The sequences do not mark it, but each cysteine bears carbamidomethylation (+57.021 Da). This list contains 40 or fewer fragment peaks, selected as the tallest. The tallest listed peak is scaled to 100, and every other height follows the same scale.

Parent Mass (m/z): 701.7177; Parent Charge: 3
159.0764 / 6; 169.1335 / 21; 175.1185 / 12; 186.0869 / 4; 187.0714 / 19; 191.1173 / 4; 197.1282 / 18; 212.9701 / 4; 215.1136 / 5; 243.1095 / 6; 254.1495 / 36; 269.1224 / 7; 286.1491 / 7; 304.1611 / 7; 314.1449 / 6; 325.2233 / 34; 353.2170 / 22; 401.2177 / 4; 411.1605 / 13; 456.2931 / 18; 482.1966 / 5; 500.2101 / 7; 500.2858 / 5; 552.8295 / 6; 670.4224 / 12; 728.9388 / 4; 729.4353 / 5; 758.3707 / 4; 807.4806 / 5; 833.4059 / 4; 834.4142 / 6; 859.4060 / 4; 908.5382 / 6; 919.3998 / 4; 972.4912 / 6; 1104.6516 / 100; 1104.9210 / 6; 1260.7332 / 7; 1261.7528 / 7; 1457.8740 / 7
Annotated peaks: 175.1185: y1; 456.2931: y4; 670.4224: y6; 807.4806: y7; 908.5382: y8; 1104.6516: y10; 552.8295: y10++; 1260.7332: y12; 728.9388: y14++; 187.0714: b2; 500.2101: b7; 411.1605: b6-H2O; 482.1966: b7-H2O; 159.0764: a2; 169.1335: internal PV-CO; 186.0869: internal AGG; 197.1282: internal PV; 243.1095: internal AGGG; 254.1495: internal PVG; 353.2170: internal PVGV; 401.2177: internal FPVG; 729.4353: y14++ iso1
Best hit: ADAGGGAFPVGVPVTHTIPALR
Confidence: 0.90
Elemental formula: C95H151N27O27
Intensity explained: 73%
Bonds covered: 10 of 21
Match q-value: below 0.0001
From protein: Lysine--tRNA ligase (lysS, A0ACD4B866)
Protein positions: 40-61
Observed mass: 2102.131 Da
Order taken from the database: A1-D2, A3-A7, P9-V10, G11-V12, P13-V14, T17-I18, P19-L21

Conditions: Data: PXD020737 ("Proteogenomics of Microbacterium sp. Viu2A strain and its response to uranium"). Sample species: Microbacterium sp. Sample conditions: strain: Viu2A. Digested with trypsin. The mass spectrometer used for acquisition was Q Exactive HF.